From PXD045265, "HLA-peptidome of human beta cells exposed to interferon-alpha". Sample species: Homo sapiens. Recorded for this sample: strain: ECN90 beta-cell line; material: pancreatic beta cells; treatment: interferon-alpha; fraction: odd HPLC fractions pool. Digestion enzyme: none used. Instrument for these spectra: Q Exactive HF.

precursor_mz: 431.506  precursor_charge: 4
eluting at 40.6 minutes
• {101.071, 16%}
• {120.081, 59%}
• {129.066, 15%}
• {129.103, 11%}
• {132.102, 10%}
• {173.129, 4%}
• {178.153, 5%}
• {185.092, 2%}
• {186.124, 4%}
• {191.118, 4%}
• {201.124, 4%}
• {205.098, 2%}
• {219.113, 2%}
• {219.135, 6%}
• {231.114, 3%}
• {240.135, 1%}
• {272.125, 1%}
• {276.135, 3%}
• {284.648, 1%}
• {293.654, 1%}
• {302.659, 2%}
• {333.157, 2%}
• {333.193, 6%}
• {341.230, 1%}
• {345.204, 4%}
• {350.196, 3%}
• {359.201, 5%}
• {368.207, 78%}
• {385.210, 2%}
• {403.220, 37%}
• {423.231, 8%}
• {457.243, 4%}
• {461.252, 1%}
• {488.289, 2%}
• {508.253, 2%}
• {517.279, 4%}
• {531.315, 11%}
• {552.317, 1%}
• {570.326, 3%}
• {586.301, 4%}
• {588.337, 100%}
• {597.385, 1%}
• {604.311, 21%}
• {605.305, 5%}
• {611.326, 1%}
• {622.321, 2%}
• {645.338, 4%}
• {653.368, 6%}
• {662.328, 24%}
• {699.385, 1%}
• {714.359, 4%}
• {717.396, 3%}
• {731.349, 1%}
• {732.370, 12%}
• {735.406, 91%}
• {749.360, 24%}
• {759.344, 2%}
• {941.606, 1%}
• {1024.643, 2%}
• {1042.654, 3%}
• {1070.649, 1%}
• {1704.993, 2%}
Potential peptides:
  RLAQKKPFTPVKYF	0.80
Neutral mass: 1721.995 Da
What each peak is: 101.071 imm. Q, 120.081 imm. F, 341.230 b3, 457.243 y3, 597.385 b5, 653.368 y5, 1042.654 a9, 1070.649 b9